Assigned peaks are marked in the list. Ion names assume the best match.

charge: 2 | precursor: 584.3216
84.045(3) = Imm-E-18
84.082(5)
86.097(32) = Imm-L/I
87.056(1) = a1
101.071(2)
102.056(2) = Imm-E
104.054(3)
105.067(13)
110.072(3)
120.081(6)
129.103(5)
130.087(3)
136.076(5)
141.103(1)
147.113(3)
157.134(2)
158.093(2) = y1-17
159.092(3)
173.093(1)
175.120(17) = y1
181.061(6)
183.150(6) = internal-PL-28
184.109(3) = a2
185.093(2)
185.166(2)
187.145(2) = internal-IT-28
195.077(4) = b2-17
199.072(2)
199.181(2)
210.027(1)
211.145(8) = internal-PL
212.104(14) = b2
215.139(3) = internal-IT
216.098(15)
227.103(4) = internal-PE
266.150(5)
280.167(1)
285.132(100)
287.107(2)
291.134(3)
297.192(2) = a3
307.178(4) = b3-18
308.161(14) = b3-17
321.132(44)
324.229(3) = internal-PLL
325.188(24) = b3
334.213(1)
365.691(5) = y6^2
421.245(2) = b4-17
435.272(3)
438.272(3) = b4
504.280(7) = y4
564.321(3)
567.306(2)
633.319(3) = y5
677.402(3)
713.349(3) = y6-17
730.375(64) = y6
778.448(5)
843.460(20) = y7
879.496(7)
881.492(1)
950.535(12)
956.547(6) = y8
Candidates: {"NPLLPEITDR": "high"}
Formula: C51H86N14O17
Precursor mass error: -0.8 ppm
Bond coverage: 6 of 9
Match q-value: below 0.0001
Species: Gibberella zeae
Observed mass: 1166.629 Da
Order taken from the database: N1-P2, I7-D9

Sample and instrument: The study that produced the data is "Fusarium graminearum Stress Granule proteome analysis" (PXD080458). The analysed material came from Fusarium graminearum. The sample: extract: stress granule-enriched fraction. The peptides come from proteins digested with trypsin. For these measurements the instrument was Q Exactive.